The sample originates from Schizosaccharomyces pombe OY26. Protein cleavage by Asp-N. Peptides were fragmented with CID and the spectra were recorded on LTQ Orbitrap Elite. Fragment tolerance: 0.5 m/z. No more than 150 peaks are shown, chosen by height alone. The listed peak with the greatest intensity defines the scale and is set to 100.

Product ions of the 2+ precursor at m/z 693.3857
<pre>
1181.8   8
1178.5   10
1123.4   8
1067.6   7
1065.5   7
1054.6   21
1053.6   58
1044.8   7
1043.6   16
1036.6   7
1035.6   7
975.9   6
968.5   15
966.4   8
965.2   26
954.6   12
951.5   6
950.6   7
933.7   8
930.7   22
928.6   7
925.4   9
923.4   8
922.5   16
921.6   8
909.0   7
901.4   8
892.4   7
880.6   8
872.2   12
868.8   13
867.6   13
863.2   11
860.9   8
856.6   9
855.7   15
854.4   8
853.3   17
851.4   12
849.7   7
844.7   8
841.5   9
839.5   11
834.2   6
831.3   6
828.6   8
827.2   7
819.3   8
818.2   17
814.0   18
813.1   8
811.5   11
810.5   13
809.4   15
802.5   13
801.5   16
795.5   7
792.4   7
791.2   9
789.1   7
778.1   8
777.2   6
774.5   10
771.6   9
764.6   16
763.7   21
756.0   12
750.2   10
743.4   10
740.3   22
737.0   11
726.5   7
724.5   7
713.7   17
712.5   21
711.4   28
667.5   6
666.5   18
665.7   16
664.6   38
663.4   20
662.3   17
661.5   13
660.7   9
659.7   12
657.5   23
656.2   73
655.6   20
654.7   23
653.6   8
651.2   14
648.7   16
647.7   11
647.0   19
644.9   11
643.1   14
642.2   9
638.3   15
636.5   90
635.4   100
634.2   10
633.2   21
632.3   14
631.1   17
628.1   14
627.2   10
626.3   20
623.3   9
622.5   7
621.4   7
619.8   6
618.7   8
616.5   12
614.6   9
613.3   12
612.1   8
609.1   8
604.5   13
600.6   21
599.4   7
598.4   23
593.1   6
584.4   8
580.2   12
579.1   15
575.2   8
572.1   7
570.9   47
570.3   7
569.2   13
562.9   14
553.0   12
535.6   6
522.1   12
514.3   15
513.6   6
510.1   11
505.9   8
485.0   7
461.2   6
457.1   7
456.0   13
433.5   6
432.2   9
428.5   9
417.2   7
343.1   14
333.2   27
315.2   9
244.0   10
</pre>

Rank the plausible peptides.
DAGVLKEQLVKEG
How sure: confident, 99%

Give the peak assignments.
656.2 [b12²⁺] | 1053.6 [b10] | 333.2 [y3] | 930.7 [y8] | 1054.6 [b10 13C] | 1043.6 [y9] | 343.1 [b4] | 954.6 [b9] | 244.0 [b3] | 432.2 [y4] | 841.5 [b8] | 315.2 [a4 or y3-H2O] | 584.4 [b6] | 1036.6 [b10-NH3] | 1044.8 [y9 13C] | 1035.6 [b10-H2O]

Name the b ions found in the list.
b3, b4, b6, b8, b9, b10 and b12.

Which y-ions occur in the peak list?
y3, y4, y8 and y9.